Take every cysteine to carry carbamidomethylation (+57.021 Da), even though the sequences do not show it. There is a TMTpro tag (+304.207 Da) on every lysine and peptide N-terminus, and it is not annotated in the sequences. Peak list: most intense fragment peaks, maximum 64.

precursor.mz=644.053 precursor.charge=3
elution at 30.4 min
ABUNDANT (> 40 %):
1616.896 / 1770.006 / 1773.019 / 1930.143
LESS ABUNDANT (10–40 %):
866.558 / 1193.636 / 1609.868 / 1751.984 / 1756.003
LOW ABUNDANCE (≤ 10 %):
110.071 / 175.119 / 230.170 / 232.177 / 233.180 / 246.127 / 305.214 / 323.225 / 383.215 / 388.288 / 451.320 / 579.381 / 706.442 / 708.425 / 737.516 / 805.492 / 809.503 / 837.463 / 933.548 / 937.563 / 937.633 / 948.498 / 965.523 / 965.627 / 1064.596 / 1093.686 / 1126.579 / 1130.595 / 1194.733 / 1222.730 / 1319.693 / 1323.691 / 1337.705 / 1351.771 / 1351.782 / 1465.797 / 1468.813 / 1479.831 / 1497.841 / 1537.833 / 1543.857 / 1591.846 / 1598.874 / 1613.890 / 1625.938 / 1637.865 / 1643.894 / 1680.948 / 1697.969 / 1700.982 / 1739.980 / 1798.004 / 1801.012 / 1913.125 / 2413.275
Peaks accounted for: 451.32 = y1 | 579.38 = y2 | 708.43 = y3 | 837.46 = y4 | 965.52 = y5 | 1064.60 = y6 | 1193.64 = y7 | 737.52 = b1 | 866.56 = b2 | 965.63 = b3 | 1093.69 = b4 | 1222.73 = b5 | 1351.77 = b6 | 1479.83 = b7 | 948.50 = y5-NH3 | 937.63 = a3 | 1194.73 = a5 | 1930.14 = parent | 305.21 = whole tag
Possible sequences:
1. KEVQEEQK: 99%
Mods: only the fixed ones | Chemical formula: C66[13C]21H147N15[15N]6O26 | Calculated monoisotopic mass: 1929.1353 Da | Explained intensity: 31% | Organism: Rattus norvegicus | Residues whose order the peaks leave open: none

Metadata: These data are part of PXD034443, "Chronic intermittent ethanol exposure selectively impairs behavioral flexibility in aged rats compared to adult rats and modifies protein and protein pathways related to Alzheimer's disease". This one is from Rattus norvegicus. Digestion protease: trypsin. The mass spectrometer used for acquisition was Q Exactive HF.